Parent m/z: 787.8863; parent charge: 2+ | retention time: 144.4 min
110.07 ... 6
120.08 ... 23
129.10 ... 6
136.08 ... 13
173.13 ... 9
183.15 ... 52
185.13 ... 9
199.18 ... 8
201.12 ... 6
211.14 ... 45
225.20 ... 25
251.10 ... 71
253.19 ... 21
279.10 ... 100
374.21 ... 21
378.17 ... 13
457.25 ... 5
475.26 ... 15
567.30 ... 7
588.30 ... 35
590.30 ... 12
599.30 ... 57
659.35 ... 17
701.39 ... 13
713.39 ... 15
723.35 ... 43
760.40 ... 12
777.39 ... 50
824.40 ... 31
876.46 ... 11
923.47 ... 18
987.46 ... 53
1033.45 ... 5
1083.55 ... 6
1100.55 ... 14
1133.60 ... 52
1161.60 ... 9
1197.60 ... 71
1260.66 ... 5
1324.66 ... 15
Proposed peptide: DYVPLYTPFFM(ox)R(+10)
Estimated probability: 99%
Modified residues: oxidation on M11 and a heavy SILAC label on R12; Intensity explained: 78%; Cleavages seen: 7 of 11; Precursor neutral mass: 1573.758 Da; Stretches of unproven order: D1-Y2, P8-M11
Ion assignments:
185.13: y1
723.35: y5
824.40: y6
987.46: y7
1100.55: y8
1197.60: y9
599.30: y9++
279.10: b2
378.17: b3
588.30: b5
659.35: y5-CH4SO
760.40: y6-CH4SO
923.47: y7-CH4SO
1133.60: y9-CH4SO
567.30: y9-CH4SO++
590.30: y9-H2O++
251.10: a2
183.15: internal-PL-CO
211.14: internal-PL
374.21: internal-PLY
475.26: internal-PLYT
120.08: immonium F
136.08: immonium Y

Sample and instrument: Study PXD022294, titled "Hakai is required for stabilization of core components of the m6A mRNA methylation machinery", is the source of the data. This sample is of Drosophila melanogaster origin. Experimental condition: strain: S2R+; material: cells; silac mix: Hakai knockdown (heavy) vs lacZ control knockdown (light), forward. The protease used was trypsin. For these measurements the instrument was Q Exactive Plus and fragmentation was done by HCD.